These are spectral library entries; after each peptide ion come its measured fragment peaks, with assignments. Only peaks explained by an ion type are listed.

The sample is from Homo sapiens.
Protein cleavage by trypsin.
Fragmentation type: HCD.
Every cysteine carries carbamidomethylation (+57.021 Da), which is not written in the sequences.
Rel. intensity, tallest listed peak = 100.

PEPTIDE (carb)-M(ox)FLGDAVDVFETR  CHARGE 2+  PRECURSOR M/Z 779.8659
> 120.081;12 (imm(F))
> 191.048;66 (b1)
> 215.103;4 (internal VD)
> 244.093;3 (internal GDA)
> 274.119;3 (b2-CH4SO)
> 276.166;17 (y2)
> 286.142;7 (internal LGD)
> 338.116;49 (b2)
> 385.207;7 (internal AVDV)
> 405.208;4 (y3)
> 433.207;8 (internal FLGD)
> 451.202;12 (b3)
> 552.276;12 (y4)
> 651.345;29 (y5)
> 766.371;33 (y6)
> 865.446;18 (y7)
> 936.474;29 (y8)
> 1051.500;15 (y9)
> 1091.507;4 (y10-NH3)
> 1108.525;100 (y10)
> 1221.619;19 (y11)
> 1368.675;21 (y12)
Confidence: 0.99

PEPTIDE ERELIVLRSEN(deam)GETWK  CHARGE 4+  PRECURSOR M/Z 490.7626
> 102.056;28 (a1)
> 129.103;47 (y1-H2O)
> 130.087;34 (y1-NH3)
> 147.113;52 (y1)
> 159.092;48 (imm(W))
> 333.193;15 (y2)
> 387.199;10 (a3)
> 415.195;33 (b3)
> 434.241;13 (y3)
> 500.286;24 (a4)
> 510.269;15 (b4-H2O)
> 528.280;94 (b4)
> 602.298;12 (y5-H2O)
> 610.801;60 (y10^2+)
> 613.369;15 (a5)
> 620.307;16 (y5)
> 641.363;24 (b5)
> 651.330;13 (y11-H2O^2+)
> 660.336;100 (y11^2+)
> 716.879;11 (y12^2+)
Confidence: 0.99

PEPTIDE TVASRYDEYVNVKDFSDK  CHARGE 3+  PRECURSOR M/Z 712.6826
> 102.056;8 (imm(E))
> 120.081;28 (imm(F))
> 129.103;81 (y1-H2O)
> 130.086;23 (y1-NH3)
> 136.076;77 (imm(Y))
> 143.118;9 (internal VA-CO)
> 147.113;25 (y1)
> 171.113;7 (internal VA)
> 173.129;100 (a2)
> 186.124;11 (internal VN-CO)
> 201.124;25 (b2)
> 214.118;7 (internal VN)
> 244.129;7 (y2-H2O)
> 262.139;7 (y2)
> 349.172;11 (y3)
> 496.239;19 (y4)
> 593.261;15 (y5-H2O)
> 611.265;22 (y5)
> 739.360;18 (y6)
> 793.382;16 (b7)
> 838.436;8 (y7)
> 922.423;35 (b8)
> 952.474;11 (y8)
> 968.461;10 (y16^2+)
> 1085.490;24 (b9)
Confidence: 0.99

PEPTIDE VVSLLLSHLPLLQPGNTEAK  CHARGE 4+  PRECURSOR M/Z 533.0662
> 147.114;4 (y1)
> 171.150;32 (a2)
> 183.150;4 (internal LP-CO)
> 199.145;17 (b2)
> 201.124;5 (y2-NH3)
> 211.145;4 (internal LP)
> 218.151;9 (y2)
> 242.152;4 (internal LQ)
> 269.126;7 (internal PGN)
> 286.178;4 (b3)
> 338.184;5 (internal LSH)
> 358.684;27 (y7^2+)
> 425.266;7 (b8^2+)
> 448.246;5 (y4)
> 451.271;5 (internal LLSH)
> 499.217;6 (internal PGNTE)
> 530.336;5 (b10^2+)
> 562.283;7 (y5)
> 619.307;11 (y6)
> 698.349;6 (y7-H2O)
> 699.341;4 (y7-NH3)
> 716.360;100 (y7)
> 827.392;11 (y8-NH3)
> 849.521;12 (b8)
> 962.607;31 (b9)
> 1172.746;13 (b11)
Confidence: 0.99

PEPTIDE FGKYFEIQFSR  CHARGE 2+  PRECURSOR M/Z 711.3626
> 101.071;11 (imm(Q))
> 102.055;9 (imm(E))
> 120.081;77 (imm(F))
> 136.076;45 (imm(Y))
> 158.092;10 (y1-NH3)
> 175.119;34 (y1)
> 186.124;67 (internal GK)
> 205.097;8 (b2)
> 242.149;11 (internal IQ)
> 245.124;7 (y2-NH3)
> 262.152;7 (y2)
> 277.118;12 (internal FE)
> 283.144;13 (internal YF-CO)
> 311.139;10 (internal YF)
> 333.192;9 (b3)
> 392.194;8 (y3-NH3)
> 409.218;10 (y3)
> 440.180;10 (internal YFE)
> 478.247;10 (b4-H2O)
> 496.255;35 (b4)
> 520.253;8 (y4-NH3)
> 537.278;18 (y4)
> 650.363;41 (y5)
> 779.405;44 (y6)
> 926.472;100 (y7)
> 1089.536;95 (y8)
Confidence: 0.99